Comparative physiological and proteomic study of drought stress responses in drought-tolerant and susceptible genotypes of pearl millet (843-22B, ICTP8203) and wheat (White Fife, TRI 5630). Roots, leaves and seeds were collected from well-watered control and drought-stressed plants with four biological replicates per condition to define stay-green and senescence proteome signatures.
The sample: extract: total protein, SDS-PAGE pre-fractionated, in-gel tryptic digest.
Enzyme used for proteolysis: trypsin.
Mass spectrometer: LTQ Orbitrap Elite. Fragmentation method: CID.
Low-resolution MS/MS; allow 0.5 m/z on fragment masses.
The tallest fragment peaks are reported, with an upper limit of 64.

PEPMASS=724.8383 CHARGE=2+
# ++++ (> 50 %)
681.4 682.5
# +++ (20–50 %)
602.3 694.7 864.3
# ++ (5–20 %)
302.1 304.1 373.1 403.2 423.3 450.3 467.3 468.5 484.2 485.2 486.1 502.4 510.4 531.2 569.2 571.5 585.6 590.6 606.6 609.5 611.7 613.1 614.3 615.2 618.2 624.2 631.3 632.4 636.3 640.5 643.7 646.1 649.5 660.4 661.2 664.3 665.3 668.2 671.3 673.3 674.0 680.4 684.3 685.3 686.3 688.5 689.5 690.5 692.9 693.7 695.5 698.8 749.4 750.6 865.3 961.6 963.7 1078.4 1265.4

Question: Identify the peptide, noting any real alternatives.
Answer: LAGEDVDM(+15.99)AQVER
Probability: 99%

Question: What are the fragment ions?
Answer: 864.3 [y7]; 602.3 [y5]; 531.2 [y4]; 1078.4 [y9]; 749.4 [y6]; 403.2 [y3]; 304.1 [y2]; 865.3 [y7 isotope]; 486.1 [b5]

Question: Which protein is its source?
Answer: Receptor-like serine/threonine-protein kinase (CFC21_080801, A0A9R1I336, Triticum aestivum), residues 735 to 747.

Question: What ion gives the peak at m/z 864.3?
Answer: m/z 864.3 represents y7, namely the last 7 residues (DMAQVER), charge 1+.

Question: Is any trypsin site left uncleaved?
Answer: Zero.